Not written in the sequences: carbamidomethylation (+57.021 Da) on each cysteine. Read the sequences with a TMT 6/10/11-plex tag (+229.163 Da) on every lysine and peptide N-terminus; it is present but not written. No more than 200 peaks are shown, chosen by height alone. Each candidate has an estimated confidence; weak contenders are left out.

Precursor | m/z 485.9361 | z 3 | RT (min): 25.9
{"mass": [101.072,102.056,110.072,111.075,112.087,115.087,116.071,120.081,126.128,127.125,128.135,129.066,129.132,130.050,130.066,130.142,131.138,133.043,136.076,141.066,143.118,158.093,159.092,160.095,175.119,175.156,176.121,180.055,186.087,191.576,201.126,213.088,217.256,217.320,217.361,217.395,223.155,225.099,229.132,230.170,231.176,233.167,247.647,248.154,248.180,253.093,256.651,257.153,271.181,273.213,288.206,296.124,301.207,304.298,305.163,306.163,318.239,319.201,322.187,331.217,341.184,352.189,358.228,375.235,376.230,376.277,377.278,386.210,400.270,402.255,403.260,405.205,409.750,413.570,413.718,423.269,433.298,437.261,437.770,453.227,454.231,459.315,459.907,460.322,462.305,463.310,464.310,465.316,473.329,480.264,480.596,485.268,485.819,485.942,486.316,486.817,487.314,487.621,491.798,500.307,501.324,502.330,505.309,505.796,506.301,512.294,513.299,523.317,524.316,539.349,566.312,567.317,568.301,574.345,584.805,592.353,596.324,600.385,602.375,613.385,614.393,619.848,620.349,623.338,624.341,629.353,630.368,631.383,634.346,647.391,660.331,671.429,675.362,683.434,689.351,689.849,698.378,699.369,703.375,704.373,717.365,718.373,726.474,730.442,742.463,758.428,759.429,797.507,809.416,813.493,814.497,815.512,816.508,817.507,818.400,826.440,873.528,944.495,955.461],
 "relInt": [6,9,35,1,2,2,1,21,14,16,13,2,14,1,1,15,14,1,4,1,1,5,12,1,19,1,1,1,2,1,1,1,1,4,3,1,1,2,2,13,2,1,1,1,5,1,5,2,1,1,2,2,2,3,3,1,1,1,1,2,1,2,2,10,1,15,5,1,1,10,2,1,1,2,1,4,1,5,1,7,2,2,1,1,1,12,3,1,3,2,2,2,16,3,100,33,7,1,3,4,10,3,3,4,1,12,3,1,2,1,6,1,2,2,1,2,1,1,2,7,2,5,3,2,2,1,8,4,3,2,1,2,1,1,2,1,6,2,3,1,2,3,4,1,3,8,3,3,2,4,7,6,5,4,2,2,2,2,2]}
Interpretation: TAVEQWHSLR (prob. 0.99)
Calculated mass: 1454.7833 Da
Error: +2.2 ppm
Share of listed intensity explained: 41%
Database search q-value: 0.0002
Source protein: Synaptotagmin-17 (Syt17, Q62807)
Location: 449-458
Protein's organism: Rattus norvegicus
Observed mass: 1454.786 Da
Order not shown by the fragments: none
Annotation:
- immonium H, 110.072
- y1+, 175.119
- tag reporter, 127.125
- tag reporter, 130.142
- tag reporter, 126.128
- tag reporter, 131.138
- tag reporter, 129.132
- whole tag, 230.170
- tag reporter, 128.135
- immonium W, 159.092
- y4+, 512.294
- b3+, 501.324
- y3+, 375.235
- b2+, 402.255
- immonium E, 102.056
- b4+, 630.368
- b5+, 758.428
- y5+, 698.378
- immonium Q, 101.072
- y4++, 256.651
- y1-NH3+, 158.093
- b3+ isotope, 502.330
- b5+ isotope, 759.429
- y4+ isotope, 513.299
- a3+, 473.329
- y6+, 826.440
- p-NH3+++, 480.264
- y6-NH3+, 809.416
- immonium R-NH3, 112.087
- y7+, 955.461
- b1+, 331.217
- b2+ isotope, 403.260
- y2+, 288.206
- y4++ isotope, 257.153
- a4+, 602.375
- whole tag isotope, 231.176
- y8+++, 352.189
- p-NH3+++ isotope, 480.596
- b6+, 944.495
- b8++, 584.805
- immonium W isotope, 160.095
- immonium H isotope, 111.075
- y5-NH3++, 341.184
- y4-H2O++, 247.647
- y2-NH3+, 271.181
- y6-NH3++, 405.205
- y6++, 413.718
- y1+ isotope, 176.121

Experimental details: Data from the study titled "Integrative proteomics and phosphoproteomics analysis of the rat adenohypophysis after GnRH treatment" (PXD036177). The sample analysed here came from Rattus norvegicus. Conditions of this sample: material: adenohypophysis; multiplexed conditions: negative control and GnRH (gonadorelin) treated. Digestion enzyme: trypsin. MS/MS on Q Exactive HF, fragmentation by HCD.